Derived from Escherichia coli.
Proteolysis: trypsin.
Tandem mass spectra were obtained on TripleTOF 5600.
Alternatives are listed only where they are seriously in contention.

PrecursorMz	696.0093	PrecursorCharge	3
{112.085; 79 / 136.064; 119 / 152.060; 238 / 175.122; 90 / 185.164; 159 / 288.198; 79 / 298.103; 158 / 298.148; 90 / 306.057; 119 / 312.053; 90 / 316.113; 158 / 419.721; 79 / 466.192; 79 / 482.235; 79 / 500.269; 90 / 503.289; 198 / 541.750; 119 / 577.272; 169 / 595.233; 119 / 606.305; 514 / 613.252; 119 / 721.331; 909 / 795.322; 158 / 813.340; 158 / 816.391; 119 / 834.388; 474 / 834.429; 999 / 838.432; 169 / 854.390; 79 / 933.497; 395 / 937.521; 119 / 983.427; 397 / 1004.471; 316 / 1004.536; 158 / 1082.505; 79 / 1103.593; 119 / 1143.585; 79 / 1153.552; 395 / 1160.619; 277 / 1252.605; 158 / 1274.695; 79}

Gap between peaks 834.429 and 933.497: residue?
The step is 99.068; valine (V) has residue mass 99.068 and matches it.

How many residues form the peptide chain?
The peptide has 21 residues.

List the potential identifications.
EGEPAEAEIGVAVIDCGGTLR (prob. 99%)

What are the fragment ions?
{"y_1+": 175.122, "y_2+": 288.198, "b_3-H2O+": 298.103, "b_3+": 316.113, "b_5-H2O+": 466.192, "y_5+": 503.289, "b_6-H2O+": 595.233, "y_6+": 606.305, "b_6+": 613.252, "y_7+": 721.331, "b_8-H2O+": 795.322, "b_8+": 813.340, "y_8-H2O+": 816.391, "y_8+": 834.429, "y_9+": 933.497, "b_10+": 983.427, "y_10+": 1004.536, "b_11+": 1082.505, "y_11+": 1103.593, "y_12-NH3+": 1143.585, "b_12+": 1153.552, "y_12+": 1160.619, "b_13+": 1252.605}

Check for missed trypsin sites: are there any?
No, none.

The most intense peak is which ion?
m/z 834.429 is assigned as y_8+, that is, the last 8 residues (IDCGGTLR), charge 1+.

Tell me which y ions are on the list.
y1, y2, y5, y6, y7, y8, y9, y10, y11 and y12.